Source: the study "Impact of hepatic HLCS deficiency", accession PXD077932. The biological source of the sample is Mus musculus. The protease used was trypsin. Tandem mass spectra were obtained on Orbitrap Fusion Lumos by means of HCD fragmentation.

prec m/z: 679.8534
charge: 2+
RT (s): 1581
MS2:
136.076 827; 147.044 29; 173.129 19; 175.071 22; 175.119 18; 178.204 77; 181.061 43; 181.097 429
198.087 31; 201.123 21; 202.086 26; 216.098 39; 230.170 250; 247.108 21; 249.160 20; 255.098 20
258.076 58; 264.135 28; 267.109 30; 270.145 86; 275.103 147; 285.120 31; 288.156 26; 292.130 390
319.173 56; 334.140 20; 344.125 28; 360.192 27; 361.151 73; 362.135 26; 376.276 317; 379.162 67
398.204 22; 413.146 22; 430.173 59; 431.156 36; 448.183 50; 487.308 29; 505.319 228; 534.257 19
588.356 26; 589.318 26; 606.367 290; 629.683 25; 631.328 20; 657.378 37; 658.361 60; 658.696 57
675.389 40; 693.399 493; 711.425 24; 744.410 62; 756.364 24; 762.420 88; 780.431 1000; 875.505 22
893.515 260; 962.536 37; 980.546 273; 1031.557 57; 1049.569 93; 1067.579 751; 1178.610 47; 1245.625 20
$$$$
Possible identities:
#1 YQSSLSSTEK(+229.16), 99%
Mods: a TMT 6/10/11-plex tag on K10 | Molecular formula: C55[13C]4H96N13[15N]O22 | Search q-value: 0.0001 | Protein match: Endoplasmic reticulum aminopeptidase 1 (Erap1, Q9EQH2) | Taxon: Mus musculus | Neutral mass: 1357.692 Da
Identified fragments: 376.276 -> y1, 505.319 -> y2, 606.367 -> y3, 693.399 -> y4, 780.431 -> y5, 893.515 -> y6, 980.546 -> y7, 1067.579 -> y8, 292.130 -> b2, 379.162 -> b3, 487.308 -> y2-H2O, 588.356 -> y3-H2O, 675.389 -> y4-H2O, 762.420 -> y5-H2O, 875.505 -> y6-H2O, 962.536 -> y7-H2O, 1049.569 -> y8-H2O, 1178.610 -> y9-NH3, 589.318 -> y9-H2O^2, 275.103 -> b2-NH3, 361.151 -> b3-H2O, 362.135 -> b3-NH3, 448.183 -> b4-H2O, 264.135 -> a2, 173.129 -> int SL-CO, 175.071 -> int SS, 198.087 -> int QS-H2O, 201.123 -> int SL, 216.098 -> int QS, 270.145 -> int SSL-H2O, 288.156 -> int SSL, 136.076 -> imm. Y, 230.170 -> whole tag